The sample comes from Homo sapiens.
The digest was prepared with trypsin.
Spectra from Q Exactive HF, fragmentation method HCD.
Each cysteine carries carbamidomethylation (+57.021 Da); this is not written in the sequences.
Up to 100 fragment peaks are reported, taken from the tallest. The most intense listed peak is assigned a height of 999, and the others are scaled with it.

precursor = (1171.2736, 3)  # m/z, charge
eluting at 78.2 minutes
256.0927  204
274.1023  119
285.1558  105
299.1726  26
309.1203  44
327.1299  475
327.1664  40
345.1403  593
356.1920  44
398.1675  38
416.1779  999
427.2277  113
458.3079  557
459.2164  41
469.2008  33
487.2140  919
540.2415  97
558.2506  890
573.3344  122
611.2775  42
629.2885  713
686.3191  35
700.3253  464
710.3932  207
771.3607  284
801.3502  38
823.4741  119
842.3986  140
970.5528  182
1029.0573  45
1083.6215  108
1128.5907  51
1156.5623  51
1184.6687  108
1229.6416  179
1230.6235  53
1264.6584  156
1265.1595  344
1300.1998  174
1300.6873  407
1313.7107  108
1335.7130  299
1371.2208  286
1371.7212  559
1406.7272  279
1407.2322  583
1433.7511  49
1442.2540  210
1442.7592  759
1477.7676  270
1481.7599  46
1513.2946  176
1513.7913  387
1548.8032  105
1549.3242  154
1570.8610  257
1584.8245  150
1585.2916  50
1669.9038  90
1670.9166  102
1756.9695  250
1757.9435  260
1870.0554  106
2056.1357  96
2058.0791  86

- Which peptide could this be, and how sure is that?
  (+42.01)-GSSAAAAAAAAAAADSAQWLSVKEETIFLHDGLIR, 99%

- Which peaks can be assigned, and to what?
  256.09 -> b3-H2O | 274.10 -> b3 | 285.16 -> AAAA internal | 327.13 -> b4-H2O | 345.14 -> b4 | 398.17 -> b5-H2O | 416.18 -> b5 | 458.31 -> y4 | 459.22 -> a6 | 469.20 -> b6-H2O | 487.21 -> b6 | 540.24 -> b7-H2O | 558.25 -> b7 | 573.33 -> y5 | 611.28 -> b8-H2O | 629.29 -> b8 | 700.33 -> b9 | 710.39 -> y6 | 771.36 -> b10 | 823.47 -> y7 | 842.40 -> b11 | 970.55 -> y8 | 1083.62 -> y9 | 1184.67 -> y10 | 1264.66 -> y22++ | 1265.16 -> y22++ M+1 | 1313.71 -> y11 | 1335.71 -> y24++ | 1371.22 -> y25++ | 1371.72 -> y25++ M+1 | 1406.73 -> y26++ | 1407.23 -> y26++ M+1 | 1433.75 -> y27-NH3++ | 1442.25 -> y27++ | 1442.76 -> y12 | 1477.77 -> y28++ | 1513.29 -> y29++ | 1513.79 -> y29++ M+1 | 1548.80 -> y30++ | 1570.86 -> y13 | 1669.90 -> y14 | 1670.92 -> y14 M+1 | 1756.97 -> y15 | 1870.06 -> y16 | 2056.14 -> y17